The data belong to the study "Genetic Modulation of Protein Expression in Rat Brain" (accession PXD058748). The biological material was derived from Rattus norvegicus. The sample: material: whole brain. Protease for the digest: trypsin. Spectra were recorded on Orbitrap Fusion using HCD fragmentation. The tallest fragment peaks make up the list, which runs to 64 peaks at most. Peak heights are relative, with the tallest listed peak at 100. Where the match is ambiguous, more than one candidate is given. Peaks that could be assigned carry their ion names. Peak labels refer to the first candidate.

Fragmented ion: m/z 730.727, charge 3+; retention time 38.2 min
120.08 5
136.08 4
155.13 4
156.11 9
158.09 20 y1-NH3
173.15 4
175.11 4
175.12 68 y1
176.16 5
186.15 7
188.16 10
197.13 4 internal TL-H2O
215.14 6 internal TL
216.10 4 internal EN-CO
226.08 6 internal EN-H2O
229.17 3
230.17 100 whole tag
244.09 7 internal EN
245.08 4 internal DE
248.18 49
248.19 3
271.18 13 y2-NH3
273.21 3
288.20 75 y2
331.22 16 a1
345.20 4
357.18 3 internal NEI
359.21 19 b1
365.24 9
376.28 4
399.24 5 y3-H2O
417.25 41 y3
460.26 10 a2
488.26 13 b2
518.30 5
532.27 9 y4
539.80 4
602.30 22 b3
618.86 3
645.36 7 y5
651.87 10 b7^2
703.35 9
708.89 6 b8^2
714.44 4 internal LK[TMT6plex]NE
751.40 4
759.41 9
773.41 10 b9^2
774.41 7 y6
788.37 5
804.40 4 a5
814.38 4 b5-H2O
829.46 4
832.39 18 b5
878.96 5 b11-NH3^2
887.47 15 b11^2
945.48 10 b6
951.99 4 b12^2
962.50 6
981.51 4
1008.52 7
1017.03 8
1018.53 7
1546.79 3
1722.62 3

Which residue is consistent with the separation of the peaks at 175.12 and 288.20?
Taking the difference yields 113.08, in agreement with leucine or isoleucine (L/I), residue mass 113.08.

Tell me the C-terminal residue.
That is arginine (R).

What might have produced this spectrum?
[TMT6plex]-EENETLK[TMT6plex]NEIDELR
Estimated confidence: 98%

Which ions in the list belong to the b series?
b1, b2, b3, b5, b6, b7, b8, b9, b11 and b12.